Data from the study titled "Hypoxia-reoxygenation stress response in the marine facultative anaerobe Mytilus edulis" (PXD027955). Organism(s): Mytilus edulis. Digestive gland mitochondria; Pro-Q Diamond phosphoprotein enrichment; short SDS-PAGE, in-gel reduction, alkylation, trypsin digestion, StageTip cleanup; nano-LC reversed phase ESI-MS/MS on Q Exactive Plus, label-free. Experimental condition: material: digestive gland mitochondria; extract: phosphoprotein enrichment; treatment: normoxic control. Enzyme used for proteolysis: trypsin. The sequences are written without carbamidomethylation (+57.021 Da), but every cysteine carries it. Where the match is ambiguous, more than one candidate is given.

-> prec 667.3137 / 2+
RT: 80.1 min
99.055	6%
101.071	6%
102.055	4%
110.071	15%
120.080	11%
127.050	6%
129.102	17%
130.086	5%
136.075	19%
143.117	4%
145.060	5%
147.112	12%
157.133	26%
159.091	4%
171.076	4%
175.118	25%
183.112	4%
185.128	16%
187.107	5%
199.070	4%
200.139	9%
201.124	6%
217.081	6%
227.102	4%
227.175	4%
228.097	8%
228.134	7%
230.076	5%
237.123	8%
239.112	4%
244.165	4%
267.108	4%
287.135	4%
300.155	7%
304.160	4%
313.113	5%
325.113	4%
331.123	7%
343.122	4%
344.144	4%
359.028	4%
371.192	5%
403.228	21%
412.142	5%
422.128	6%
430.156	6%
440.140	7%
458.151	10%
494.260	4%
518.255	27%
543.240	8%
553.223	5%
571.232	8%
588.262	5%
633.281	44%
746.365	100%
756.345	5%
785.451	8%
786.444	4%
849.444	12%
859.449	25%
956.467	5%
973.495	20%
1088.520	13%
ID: GSTDNIIDDVER
Posterior probability: 0.99
Modifications: none | Formula: C53H88N16O24 | Calculated mass: 1332.6157 Da | Backbone bonds with an ion: 10 of 11 | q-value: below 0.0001 | Neutral mass: 1332.613 Da | Order not fixed by the main ion series: G1-S2
Assignments: 175.118 y1, 304.160 y2, 403.228 y3, 518.255 y4, 633.281 y5, 746.365 y6, 859.449 y7, 973.495 y8, 1088.520 y9, 145.060 b2, 588.262 b6, 287.135 y2-NH3, 956.467 y8-NH3, 127.050 b2-H2O, 228.097 b3-H2O, 343.122 b4-H2O, 458.151 b5-NH3, 571.232 b6-NH3, 199.070 int TD-H2O, 200.139 int NI-CO, 217.081 int TD, 227.175 int II, 228.134 int NI, 230.076 int DN, 313.113 int TDN-H2O, 331.123 int TDN, 344.144 int IDD, 102.055 E immonium